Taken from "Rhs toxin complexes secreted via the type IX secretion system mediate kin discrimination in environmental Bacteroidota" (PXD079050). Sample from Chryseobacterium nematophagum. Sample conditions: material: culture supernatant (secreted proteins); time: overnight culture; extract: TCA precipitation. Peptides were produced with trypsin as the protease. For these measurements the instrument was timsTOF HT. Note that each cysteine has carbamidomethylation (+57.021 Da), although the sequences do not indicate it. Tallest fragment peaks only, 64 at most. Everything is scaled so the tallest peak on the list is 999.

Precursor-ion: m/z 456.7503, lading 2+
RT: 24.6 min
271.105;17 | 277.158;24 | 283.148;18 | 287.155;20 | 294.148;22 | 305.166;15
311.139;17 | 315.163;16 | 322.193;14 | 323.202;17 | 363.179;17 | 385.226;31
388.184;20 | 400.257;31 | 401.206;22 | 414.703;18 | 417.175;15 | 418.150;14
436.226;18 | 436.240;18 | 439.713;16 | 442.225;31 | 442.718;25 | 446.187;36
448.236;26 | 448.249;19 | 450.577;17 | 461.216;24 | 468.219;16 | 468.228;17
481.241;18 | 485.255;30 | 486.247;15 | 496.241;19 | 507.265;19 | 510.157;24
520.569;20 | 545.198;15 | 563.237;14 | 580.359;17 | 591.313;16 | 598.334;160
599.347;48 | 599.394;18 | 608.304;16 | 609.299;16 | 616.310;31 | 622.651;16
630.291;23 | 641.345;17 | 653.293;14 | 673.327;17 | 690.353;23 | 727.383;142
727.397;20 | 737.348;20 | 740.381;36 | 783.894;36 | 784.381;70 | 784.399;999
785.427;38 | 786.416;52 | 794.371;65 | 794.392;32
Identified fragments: 322.19 y2, 485.26 y3, 598.33 y4, 727.38 y5, 784.40 y6, 315.16 b3, 591.31 b5, 305.17 y2-NH3, 468.23 y3-NH3, 287.16 b5-H2O++, 448.24 prec-NH3++, 311.14 int. YF
Ranked matches:
1. KGEIYFR: 95%
Theoretical neutral mass: 911.4865 Da | Precursor mass error: -0.5 ppm | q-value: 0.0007 | Protein match: Shikimate kinase (aroK, A0A3M7TK11) | Protein positions: 50-56 | Taxon: Chryseobacterium nematophagum